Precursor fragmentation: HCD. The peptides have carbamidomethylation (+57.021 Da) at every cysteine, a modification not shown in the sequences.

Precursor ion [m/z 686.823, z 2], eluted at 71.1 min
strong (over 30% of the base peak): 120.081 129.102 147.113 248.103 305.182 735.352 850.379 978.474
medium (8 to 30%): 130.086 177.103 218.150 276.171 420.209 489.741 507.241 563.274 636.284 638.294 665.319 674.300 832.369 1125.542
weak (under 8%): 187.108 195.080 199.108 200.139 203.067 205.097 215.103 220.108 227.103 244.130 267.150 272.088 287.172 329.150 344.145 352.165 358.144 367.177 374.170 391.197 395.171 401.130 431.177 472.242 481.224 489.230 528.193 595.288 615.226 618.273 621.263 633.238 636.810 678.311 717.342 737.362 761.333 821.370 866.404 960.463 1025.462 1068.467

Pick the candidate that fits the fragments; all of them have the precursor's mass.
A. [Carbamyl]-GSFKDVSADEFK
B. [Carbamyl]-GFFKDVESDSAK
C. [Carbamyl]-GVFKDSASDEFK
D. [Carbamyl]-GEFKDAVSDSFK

B.

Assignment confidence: 0.99
Peak assignments:
* 120.081 = Imm-F
* 129.102 = y1-H2O
* 130.086 = y1-NH3
* 147.113 = y1
* 187.108 = internal DV-CO
* 200.139 = y2-H2O
* 203.067 = internal SD
* 215.103 = internal DV
* 218.150 = y2
* 220.108 = a2
* 244.130 = internal KD
* 248.103 = b2
* 276.171 = internal FK
* 287.172 = y3-H2O
* 305.182 = y3
* 344.145 = internal DVE
* 367.177 = a3
* 391.197 = internal FKD
* 395.171 = b3
* 420.209 = y4
* 431.177 = internal DVES
* 472.242 = internal KDVE
* 481.224 = y9-NH3²⁺
* 489.230 = y5-H2O
* 489.741 = y9²⁺
* 507.241 = y5
* 563.274 = y10²⁺
* 618.273 = y6-H2O
* 621.263 = b5-NH3
* 636.284 = y6
* 636.810 = y11²⁺
* 638.294 = b5
* 678.311 = precursor-NH3²⁺
* 717.342 = y7-H2O
* 735.352 = y7
* 737.362 = b6
* 832.369 = y8-H2O
* 850.379 = y8
* 866.404 = b7
* 960.463 = y9-H2O
* 978.474 = y9
* 1068.467 = b9
* 1125.542 = y10